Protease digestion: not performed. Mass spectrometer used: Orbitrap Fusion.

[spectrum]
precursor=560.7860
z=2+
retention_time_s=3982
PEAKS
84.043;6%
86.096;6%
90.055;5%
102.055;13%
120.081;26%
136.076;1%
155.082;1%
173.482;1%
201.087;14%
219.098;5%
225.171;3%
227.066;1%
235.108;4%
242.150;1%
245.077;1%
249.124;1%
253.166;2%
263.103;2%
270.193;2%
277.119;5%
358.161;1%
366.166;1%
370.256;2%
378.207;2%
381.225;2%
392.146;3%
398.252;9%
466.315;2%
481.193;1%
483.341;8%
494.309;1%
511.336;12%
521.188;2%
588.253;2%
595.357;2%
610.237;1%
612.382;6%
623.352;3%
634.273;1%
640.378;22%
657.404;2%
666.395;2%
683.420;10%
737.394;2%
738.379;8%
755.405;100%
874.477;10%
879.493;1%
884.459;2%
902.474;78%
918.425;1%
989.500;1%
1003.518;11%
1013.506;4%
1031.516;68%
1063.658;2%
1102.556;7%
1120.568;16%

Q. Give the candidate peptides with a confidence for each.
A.
- RLQIEDFEA, 99%

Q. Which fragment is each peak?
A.
- Imm-L/I, 86.096
- y1, 90.055
- Imm-E, 102.055
- Imm-F, 120.081
- y2-H2O, 201.087
- y2, 219.098
- internal-ED-H2O, 227.066
- internal-DF-CO, 235.108
- internal-LQ, 242.150
- internal-ED, 245.077
- internal-FE-CO, 249.124
- b2-NH3, 253.166
- internal-DF, 263.103
- b2, 270.193
- internal-FE, 277.119
- internal-IED, 358.161
- y3, 366.166
- a3, 370.256
- b6++, 378.207
- b3-NH3, 381.225
- internal-EDF, 392.146
- b3, 398.252
- y4, 481.193
- a4, 483.341
- b4-NH3, 494.309
- b4, 511.336
- internal-EDFE, 521.188
- y5, 610.237
- a5, 612.382
- b5-NH3, 623.352
- b5, 640.378
- b6-H2O, 737.394
- b6-NH3, 738.379
- b6, 755.405
- a7, 874.477
- b7-H2O, 884.459
- b7, 902.474
- a8, 1003.518
- b8-H2O, 1013.506
- b8, 1031.516
- precursor, 1120.568